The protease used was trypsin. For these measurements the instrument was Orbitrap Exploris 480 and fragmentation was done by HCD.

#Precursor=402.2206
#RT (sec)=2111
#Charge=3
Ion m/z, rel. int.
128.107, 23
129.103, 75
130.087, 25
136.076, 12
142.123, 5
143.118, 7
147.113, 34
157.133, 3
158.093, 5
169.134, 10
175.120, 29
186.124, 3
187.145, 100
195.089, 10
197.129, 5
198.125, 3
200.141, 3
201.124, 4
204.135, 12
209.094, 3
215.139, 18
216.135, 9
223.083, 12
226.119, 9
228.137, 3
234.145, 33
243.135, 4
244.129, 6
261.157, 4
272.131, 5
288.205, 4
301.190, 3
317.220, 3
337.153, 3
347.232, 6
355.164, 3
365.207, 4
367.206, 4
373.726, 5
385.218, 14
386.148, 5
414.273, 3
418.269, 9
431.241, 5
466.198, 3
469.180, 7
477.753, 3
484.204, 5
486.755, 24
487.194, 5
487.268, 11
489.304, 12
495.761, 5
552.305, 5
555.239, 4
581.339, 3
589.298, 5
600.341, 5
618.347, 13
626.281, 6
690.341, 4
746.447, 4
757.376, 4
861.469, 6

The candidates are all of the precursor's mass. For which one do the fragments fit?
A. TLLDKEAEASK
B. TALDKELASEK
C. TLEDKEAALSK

Answer: C (TLEDKEAALSK). b and y ions matched to peaks: 5 for A, 2 for B and 13 for C.

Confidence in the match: firm
Marked peaks:
129.10  y1-H2O
130.09  y1-NH3
147.11  y1
187.15  a2
197.13  b2-H2O
201.12  y4-NH3(2+)
215.14  b2
216.14  y2-H2O
234.15  y2
243.14  int LE
244.13  int DK
347.23  y3
365.21  y7-NH3(2+)
373.73  y7(2+)
418.27  y4
431.24  y8(2+)
486.76  y9-H2O(2+)
489.30  y5
495.76  y9(2+)
552.31  y10(2+)
600.34  y6-H2O
618.35  y6
746.45  y7
861.47  y8